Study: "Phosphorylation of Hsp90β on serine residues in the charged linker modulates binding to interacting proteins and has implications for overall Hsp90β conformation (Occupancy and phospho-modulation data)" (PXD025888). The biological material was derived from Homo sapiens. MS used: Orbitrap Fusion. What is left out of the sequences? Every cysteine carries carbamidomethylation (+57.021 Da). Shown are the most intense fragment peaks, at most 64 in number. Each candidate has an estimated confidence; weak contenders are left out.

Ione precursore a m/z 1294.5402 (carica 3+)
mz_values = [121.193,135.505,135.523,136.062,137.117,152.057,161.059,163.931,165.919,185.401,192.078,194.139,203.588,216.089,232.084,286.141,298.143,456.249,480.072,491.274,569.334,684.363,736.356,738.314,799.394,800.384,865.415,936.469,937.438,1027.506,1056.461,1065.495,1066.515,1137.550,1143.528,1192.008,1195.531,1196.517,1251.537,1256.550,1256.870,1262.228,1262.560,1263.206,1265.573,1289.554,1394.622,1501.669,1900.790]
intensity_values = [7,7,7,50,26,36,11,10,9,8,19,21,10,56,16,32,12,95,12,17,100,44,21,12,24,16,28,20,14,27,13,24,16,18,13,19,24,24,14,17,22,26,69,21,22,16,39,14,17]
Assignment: no peptide assigned